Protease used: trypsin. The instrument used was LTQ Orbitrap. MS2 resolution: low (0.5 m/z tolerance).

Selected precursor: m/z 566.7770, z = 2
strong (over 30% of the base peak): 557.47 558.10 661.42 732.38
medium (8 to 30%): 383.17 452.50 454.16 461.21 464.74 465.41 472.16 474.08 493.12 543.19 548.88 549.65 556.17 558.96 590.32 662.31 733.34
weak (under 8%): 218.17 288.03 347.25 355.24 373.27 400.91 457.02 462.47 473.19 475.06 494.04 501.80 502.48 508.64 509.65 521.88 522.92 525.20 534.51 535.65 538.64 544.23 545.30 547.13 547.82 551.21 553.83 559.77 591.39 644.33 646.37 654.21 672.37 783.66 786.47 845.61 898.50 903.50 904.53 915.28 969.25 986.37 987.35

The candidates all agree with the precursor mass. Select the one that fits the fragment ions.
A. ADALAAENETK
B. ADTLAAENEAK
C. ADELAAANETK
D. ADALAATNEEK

B
Matches among the b and y ions: 2 for A, 16 for B, 2 for C and 2 for D.

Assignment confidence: 0.99
Marked peaks: 558.10 = precursor-H2O²⁺, 732.38 = y7, 661.42 = y6, 472.16 = b5, 590.32 = y5, 733.34 = y7 M+1, 383.17 = b4-H2O, 454.16 = b5-H2O, 461.21 = y4, 543.19 = b6, 662.31 = y6 M+1, 474.08 = y9²⁺, 464.74 = y9-H2O²⁺, 672.37 = b7, 986.37 = b10, 525.20 = b6-H2O, 915.28 = b9, 473.19 = b5 M+1, 591.39 = y5 M+1, 987.35 = b10 M+1, 898.50 = b9-NH3, 288.03 = b3, 786.47 = b8, 373.27 = a4, 218.17 = y2, 347.25 = y3